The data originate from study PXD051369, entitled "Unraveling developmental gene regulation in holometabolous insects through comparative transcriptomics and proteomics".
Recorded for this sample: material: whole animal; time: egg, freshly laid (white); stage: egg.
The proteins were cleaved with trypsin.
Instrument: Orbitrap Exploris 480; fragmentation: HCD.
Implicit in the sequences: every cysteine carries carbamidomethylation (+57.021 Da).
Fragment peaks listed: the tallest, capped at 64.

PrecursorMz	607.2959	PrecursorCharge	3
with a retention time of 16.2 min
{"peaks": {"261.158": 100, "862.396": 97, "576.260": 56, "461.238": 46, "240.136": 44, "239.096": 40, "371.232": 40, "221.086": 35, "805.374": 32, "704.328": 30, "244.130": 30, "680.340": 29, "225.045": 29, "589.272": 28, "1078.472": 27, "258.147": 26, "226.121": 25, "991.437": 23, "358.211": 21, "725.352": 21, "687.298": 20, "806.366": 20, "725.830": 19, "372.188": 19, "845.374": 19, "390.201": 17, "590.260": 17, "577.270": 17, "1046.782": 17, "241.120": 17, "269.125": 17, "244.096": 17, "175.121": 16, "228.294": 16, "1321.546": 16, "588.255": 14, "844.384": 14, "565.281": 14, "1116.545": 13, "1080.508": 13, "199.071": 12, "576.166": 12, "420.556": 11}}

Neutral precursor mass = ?
1818.866 Da [(m/z − 1.00728) × 3].

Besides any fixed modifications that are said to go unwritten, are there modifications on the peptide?
Modifications to report: none.

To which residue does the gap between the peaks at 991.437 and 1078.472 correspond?
Between the peaks lies a gap of 87.035, matching serine (S), for which the residue mass is 87.032.

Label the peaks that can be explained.
  261.158 y2 +NK
  390.201 y3 +E
  461.238 y4 +A
  704.328 y6 +QD
  805.374 y7 +T
  862.396 y8 +G
  991.437 y9 +E
  1078.472 y10 +S
  1321.546 y12 +DQ
  258.147 b2 +KE
  371.232 b3 +I
  244.130 y2-NH3
  372.188 y3-H2O
  687.298 y6-NH3
  844.384 y8-H2O
  845.374 y8-NH3
  240.136 b2-H2O
  241.120 b2-NH3
  244.096 internal DQ

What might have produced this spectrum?
1) KEIKDQSEGTQDAENK 99%

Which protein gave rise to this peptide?
Heat shock protein 20.8 (Hsp20.8A, Q9GN07), residues 171 to 186.

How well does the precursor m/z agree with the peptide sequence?
Referenced to the computed m/z of 607.2938, the error is +3.5 ppm.